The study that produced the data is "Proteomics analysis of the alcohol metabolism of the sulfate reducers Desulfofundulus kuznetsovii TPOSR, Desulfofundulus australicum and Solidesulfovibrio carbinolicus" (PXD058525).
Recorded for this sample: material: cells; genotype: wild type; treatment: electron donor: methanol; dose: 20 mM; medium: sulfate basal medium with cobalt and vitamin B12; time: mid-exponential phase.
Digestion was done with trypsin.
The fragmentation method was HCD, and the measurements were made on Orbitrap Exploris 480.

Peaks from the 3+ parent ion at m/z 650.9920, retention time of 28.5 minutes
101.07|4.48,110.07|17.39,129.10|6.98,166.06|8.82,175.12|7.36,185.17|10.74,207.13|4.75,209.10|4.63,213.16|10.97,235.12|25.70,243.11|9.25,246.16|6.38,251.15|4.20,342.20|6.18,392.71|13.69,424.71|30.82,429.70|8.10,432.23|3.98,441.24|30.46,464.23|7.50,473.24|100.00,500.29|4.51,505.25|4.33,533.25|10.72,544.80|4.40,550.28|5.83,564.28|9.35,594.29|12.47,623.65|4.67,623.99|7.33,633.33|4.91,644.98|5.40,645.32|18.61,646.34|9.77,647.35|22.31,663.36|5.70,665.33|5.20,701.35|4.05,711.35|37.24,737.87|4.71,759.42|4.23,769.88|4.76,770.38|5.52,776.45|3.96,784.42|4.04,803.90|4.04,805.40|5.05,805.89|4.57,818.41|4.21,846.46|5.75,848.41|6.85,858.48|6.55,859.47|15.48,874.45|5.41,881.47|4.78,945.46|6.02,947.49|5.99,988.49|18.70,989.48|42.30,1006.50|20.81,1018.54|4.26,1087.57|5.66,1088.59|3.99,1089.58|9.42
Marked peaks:
175.12 y1+ +R
564.28 y4+ +ELM[Oxidation]
711.35 y5+ +F
848.41 y6+ +H
424.71 y6++
945.46 y7+ +P
473.24 y7++
701.35 y11++
769.88 y12++ +H
805.40 y13++ +A
243.11 b2+ +QN
550.28 b5+ +VAH
663.36 b6+ +L
776.45 b7+ +L
1006.50 b9+ +DD
500.29 y4-CH4SO+
647.35 y5-CH4SO+
784.42 y6-CH4SO+
392.71 y6-CH4SO++
881.47 y7-CH4SO+
441.24 y7-CH4SO++
464.23 y7-H2O++
533.25 b5-NH3+
646.34 b6-NH3+
759.42 b7-NH3+
874.45 b8-NH3+
988.49 b9-H2O+
989.48 b9-NH3+
101.07 a1+
644.98 prec-H2O+++
645.32 prec-NH3+++
207.13 int. PH-CO
209.10 int. AH
235.12 int. PH
251.15 int. HL
342.20 int. LLD
110.07 imm. H
Leading candidate: QNVAHLLDDPHFELM[Oxidation]R
Conf.: 99%
Modifications: oxidation on M15; Elemental formula: C85H131N25O26S; Monoisotopic mass: 1949.9418 Da; Precursor mass error: +6.3 ppm; Matched intensity: 75%